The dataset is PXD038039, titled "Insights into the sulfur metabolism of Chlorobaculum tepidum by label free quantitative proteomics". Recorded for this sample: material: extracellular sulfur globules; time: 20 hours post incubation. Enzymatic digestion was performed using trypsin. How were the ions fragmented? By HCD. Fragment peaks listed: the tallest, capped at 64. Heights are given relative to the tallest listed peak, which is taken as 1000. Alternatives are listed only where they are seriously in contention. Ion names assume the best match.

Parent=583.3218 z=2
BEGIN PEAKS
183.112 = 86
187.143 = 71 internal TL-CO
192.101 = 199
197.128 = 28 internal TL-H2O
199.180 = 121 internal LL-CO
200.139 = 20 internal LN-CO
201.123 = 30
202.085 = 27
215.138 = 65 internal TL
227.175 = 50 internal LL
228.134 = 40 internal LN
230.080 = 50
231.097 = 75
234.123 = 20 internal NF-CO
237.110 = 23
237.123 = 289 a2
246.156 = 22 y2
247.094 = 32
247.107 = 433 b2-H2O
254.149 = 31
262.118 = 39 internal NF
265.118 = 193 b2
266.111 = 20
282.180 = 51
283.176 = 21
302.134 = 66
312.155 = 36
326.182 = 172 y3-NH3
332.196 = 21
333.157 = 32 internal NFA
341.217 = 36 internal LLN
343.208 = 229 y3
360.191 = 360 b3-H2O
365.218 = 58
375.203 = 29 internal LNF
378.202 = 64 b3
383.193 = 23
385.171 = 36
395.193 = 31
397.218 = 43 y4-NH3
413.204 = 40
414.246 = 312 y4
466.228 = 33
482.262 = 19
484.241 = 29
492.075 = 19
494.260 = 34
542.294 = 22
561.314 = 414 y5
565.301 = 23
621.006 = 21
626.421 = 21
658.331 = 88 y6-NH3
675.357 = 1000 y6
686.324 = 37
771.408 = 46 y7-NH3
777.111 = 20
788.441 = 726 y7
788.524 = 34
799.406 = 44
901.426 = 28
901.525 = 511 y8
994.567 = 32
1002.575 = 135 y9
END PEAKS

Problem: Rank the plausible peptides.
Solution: {"YTLLNFAPAR": "99%"}

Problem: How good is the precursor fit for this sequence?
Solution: The calculated m/z is 583.3218, so the error is -0.1 ppm.

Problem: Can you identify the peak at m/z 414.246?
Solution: What appears at m/z 414.246 is y4, namely the last 4 residues (APAR), charge 1+.